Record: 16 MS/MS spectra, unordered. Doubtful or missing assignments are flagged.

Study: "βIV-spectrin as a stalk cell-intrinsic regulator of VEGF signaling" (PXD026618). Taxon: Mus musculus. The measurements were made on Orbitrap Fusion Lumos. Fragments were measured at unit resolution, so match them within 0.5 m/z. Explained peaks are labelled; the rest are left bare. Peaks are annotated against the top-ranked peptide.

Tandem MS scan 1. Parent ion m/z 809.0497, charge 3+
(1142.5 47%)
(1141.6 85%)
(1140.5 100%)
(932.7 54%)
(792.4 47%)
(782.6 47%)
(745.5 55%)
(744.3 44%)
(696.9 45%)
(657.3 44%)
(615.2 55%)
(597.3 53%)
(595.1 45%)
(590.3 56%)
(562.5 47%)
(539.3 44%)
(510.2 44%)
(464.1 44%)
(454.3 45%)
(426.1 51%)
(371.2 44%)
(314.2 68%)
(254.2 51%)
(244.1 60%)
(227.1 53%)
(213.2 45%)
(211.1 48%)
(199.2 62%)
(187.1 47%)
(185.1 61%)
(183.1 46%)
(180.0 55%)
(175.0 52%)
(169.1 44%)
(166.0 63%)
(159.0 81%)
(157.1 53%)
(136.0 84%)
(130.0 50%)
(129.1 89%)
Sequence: no reliable match

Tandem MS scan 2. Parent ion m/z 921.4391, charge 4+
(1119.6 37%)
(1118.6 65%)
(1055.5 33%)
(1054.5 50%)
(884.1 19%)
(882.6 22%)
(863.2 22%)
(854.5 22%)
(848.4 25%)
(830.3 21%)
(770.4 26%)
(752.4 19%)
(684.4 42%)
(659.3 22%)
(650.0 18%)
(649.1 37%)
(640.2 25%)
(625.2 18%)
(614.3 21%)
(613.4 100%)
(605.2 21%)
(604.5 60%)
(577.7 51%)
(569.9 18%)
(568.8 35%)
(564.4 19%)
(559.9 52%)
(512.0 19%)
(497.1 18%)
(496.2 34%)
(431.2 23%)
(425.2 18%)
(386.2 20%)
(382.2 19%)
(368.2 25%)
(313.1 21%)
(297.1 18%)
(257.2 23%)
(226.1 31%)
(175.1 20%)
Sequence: unknown

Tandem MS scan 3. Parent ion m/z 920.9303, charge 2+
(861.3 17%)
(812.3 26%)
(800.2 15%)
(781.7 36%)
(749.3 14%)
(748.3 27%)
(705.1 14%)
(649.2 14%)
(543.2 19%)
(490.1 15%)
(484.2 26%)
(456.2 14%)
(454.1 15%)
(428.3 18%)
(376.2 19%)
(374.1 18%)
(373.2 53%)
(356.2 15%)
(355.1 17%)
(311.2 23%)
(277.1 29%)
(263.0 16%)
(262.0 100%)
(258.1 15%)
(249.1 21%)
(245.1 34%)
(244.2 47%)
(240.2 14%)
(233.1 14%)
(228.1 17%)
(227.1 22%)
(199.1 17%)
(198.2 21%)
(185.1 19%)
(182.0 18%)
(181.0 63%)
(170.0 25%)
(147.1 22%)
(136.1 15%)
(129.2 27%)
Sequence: none found

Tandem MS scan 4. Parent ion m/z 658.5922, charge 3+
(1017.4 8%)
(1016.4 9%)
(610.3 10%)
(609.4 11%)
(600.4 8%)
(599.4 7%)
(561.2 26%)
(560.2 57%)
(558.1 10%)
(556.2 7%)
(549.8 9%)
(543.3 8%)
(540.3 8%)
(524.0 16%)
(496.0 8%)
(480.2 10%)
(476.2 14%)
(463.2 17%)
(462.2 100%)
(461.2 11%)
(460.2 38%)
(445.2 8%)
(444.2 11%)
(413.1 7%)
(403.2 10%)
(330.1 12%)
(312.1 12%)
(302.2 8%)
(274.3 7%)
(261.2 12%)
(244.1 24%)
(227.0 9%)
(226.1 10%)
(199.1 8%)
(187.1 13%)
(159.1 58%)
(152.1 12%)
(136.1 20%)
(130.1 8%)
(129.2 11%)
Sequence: not identified

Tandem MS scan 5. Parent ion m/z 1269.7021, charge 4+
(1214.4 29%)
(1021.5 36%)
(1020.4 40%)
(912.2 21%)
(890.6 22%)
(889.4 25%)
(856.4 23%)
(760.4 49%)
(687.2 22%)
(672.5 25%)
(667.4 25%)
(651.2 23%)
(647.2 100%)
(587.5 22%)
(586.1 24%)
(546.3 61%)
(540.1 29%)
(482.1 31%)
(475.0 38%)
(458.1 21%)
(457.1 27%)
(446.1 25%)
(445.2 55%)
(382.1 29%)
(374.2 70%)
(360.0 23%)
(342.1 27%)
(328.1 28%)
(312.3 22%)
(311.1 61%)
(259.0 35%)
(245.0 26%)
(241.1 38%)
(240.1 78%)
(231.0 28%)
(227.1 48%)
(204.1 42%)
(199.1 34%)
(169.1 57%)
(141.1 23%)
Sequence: unidentified

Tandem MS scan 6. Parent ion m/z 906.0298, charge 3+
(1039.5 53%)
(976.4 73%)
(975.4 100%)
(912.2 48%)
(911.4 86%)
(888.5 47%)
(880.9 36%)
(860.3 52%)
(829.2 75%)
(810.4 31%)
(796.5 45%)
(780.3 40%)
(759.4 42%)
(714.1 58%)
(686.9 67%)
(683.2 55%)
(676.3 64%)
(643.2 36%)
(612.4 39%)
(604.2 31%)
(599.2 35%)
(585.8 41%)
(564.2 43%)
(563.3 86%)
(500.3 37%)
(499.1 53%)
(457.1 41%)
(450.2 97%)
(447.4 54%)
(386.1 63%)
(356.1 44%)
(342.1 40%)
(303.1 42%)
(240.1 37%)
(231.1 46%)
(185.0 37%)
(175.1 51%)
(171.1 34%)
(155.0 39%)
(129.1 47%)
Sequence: none found

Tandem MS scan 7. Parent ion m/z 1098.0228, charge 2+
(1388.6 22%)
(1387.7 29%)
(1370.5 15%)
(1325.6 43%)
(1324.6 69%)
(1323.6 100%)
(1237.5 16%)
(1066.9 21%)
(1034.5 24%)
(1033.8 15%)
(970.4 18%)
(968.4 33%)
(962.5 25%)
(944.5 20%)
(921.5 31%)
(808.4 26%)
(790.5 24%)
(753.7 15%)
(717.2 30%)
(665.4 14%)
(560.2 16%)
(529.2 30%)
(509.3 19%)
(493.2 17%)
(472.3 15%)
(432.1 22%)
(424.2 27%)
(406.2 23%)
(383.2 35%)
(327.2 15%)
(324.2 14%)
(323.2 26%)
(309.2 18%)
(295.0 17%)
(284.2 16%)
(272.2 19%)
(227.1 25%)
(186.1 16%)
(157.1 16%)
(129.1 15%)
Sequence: none found

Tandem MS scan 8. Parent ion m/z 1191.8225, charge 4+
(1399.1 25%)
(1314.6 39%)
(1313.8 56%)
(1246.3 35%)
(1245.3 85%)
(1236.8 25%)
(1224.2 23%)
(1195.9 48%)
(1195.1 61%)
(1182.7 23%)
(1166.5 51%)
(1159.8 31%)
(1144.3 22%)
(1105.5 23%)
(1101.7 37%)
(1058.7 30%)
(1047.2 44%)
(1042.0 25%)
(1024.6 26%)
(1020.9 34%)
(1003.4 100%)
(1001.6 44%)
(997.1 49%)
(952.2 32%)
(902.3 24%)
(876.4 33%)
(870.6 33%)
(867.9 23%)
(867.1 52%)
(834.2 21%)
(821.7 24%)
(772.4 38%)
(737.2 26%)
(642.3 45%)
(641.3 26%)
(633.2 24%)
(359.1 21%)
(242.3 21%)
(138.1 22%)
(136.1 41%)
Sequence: unknown

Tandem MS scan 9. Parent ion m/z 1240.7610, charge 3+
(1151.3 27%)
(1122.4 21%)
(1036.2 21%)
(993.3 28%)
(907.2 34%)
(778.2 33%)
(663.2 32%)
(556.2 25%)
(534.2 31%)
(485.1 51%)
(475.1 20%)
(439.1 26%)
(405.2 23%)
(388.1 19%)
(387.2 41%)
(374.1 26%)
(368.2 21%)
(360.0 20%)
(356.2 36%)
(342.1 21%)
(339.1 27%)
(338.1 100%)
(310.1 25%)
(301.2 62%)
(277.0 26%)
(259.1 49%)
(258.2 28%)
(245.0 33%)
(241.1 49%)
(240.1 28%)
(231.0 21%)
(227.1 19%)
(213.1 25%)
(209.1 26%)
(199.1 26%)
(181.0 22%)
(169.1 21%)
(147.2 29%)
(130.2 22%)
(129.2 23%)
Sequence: no peptide assigned

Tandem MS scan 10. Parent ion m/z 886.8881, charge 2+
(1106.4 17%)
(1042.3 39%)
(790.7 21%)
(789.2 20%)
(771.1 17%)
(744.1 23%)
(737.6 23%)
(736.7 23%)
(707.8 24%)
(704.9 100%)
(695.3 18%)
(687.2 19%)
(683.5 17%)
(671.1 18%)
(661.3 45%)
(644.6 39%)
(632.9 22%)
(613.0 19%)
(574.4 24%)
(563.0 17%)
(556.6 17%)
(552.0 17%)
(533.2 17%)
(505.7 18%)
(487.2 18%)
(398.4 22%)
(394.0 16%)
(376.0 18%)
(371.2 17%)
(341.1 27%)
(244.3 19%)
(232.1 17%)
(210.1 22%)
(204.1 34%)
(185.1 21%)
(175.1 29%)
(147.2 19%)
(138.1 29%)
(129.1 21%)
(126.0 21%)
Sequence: unidentified

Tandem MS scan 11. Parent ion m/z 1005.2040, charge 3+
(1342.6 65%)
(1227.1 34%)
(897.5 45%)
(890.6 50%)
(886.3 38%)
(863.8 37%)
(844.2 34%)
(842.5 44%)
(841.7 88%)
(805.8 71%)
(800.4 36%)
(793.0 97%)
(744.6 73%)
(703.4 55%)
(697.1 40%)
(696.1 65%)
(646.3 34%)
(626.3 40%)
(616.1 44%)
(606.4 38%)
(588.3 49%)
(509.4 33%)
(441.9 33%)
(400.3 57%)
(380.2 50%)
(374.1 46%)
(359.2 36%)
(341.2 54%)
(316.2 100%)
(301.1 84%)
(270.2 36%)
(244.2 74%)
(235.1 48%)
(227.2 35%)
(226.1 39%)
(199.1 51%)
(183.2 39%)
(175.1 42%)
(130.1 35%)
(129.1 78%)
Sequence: no peptide assigned

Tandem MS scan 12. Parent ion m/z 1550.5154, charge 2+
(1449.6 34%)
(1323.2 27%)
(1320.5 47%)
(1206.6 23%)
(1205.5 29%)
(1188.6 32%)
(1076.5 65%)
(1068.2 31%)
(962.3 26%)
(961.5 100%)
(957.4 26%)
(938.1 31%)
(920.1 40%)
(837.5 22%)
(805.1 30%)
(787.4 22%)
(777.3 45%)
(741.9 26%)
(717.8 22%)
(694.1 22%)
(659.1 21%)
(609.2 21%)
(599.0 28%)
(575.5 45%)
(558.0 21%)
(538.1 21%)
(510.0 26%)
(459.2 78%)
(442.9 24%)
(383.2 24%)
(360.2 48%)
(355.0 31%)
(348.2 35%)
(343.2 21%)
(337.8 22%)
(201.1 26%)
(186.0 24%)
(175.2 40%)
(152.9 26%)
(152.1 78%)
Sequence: no reliable match

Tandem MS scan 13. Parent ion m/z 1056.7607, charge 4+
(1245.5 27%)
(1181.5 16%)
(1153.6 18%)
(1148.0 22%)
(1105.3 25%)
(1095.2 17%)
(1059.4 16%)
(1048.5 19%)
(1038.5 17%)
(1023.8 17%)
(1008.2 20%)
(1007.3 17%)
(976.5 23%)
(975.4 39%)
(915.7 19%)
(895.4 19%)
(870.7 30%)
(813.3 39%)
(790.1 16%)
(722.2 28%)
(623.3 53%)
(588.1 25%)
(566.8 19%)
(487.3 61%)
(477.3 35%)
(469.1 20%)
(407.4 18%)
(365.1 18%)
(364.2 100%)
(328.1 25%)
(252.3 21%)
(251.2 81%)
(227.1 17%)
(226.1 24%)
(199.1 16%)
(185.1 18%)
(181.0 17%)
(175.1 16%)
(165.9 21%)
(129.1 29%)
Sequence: none found

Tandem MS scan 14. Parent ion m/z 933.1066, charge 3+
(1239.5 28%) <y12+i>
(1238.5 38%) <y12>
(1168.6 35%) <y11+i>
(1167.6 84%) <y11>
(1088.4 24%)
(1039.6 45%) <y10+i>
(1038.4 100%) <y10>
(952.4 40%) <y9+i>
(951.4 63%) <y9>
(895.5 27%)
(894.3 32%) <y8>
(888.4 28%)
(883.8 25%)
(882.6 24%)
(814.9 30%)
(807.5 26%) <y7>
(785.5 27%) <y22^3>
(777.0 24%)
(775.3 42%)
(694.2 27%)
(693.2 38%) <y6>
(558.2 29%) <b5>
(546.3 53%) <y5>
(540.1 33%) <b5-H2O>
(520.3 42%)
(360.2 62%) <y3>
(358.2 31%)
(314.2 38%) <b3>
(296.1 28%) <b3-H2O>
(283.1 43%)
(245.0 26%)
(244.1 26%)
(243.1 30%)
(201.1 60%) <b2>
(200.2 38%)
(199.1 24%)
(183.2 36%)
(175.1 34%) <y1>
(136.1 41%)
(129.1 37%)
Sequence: EAIEDLPGKM(ox)DTELAESGSNFSVGQR via the M+1 peak (0.99)

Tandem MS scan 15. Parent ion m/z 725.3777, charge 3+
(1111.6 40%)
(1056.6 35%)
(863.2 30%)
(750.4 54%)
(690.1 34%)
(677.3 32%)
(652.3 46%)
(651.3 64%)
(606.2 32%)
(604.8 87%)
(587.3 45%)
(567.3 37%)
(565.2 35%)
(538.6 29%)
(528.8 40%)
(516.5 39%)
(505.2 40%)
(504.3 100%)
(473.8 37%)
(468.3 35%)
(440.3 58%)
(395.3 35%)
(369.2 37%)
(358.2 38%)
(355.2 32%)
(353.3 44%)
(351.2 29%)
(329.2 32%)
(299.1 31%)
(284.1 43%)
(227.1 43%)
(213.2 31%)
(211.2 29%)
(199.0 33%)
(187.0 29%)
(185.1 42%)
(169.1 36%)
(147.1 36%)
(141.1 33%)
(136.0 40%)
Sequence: no confident match

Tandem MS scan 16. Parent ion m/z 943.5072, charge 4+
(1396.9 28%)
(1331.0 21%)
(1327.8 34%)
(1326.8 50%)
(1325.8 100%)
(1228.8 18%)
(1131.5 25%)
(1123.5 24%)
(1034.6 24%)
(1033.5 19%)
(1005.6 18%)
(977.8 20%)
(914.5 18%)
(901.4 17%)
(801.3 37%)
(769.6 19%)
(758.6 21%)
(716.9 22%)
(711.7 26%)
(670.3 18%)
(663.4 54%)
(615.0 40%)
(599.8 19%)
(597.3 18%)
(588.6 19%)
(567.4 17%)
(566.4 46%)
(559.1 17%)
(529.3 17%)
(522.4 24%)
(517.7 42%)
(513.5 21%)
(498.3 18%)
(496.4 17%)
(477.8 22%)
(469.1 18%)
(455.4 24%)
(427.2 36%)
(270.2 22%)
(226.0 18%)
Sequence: unassigned